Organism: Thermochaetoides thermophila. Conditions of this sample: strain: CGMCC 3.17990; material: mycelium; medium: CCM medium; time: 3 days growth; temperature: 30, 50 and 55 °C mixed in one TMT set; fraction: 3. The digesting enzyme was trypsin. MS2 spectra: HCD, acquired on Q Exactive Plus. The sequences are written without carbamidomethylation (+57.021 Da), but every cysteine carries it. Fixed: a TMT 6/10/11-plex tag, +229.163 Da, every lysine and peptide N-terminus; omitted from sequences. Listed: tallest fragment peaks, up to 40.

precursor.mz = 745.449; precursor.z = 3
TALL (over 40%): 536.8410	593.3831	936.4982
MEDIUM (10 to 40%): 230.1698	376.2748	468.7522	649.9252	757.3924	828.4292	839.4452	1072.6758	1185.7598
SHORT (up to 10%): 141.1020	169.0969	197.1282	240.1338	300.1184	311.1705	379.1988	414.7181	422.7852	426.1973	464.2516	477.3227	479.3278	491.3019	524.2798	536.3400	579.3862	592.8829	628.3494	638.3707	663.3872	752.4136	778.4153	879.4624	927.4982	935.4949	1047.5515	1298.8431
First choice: KSAVLDLIPSNFDK
Estimated confidence: near certain
Formula: C94[13C]12H175N20[15N]3O28
Explained intensity: 70%
Organism: Chaetomium thermophilum
Peptide ends: one end was not made by the enzyme
Ion assignments: intact tag = 230.1698; y1 = 376.2748; b4^2 = 422.7852; y6^2 = 468.7522; b5^2 = 479.3278; y2 = 491.3019; b6^2 = 536.8410; b7^2 = 593.3831; y3 = 638.3707; b8^2 = 649.9252; y4 = 752.4136; y5 = 839.4452; y6 = 936.4982; b6 = 1072.6758; b7 = 1185.7598; b8 = 1298.8431